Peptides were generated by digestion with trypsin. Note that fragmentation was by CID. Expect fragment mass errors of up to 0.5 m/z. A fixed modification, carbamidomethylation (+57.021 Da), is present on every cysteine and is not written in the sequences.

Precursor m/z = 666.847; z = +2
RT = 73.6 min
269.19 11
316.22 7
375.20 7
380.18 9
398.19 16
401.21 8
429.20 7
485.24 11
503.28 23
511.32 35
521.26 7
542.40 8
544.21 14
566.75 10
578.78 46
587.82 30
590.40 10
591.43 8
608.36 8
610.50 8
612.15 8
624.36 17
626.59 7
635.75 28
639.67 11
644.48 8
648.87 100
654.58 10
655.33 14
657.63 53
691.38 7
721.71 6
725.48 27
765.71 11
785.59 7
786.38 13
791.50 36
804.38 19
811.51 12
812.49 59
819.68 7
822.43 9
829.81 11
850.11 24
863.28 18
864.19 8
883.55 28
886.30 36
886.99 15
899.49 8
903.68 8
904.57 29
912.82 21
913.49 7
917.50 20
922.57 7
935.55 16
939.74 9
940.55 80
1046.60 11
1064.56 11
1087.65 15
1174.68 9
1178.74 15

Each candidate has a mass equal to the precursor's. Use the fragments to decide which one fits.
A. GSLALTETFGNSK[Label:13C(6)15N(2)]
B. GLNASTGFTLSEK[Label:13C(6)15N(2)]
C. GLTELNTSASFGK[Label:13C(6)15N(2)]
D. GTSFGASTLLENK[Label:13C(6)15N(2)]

It is D, GTSFGASTLLENK[Label:13C(6)15N(2)]. b and y ions matched in the spectrum: 1 for A, 2 for B, 4 for C and 18 for D.

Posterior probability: 0.99
What each peak is: y9 = 940.55, y7 = 812.49, precursor-18(2+) = 657.63, y4 = 511.32, y11(2+) = 587.82, y8 = 883.55, y6 = 725.48, b6-18 = 503.28, b10-18 = 917.50, b9-18 = 804.38, y5 = 624.36, b10 = 935.55, y3 = 398.19, b12 = 1178.74, y10 = 1087.65, y2 = 269.19, b11-18 = 1046.60, b11 = 1064.56, y11 = 1174.68, b9 = 822.43, b7 = 608.36, b8-18 = 691.38, b6 = 521.26, y9-18 = 922.57, b4-18 = 375.20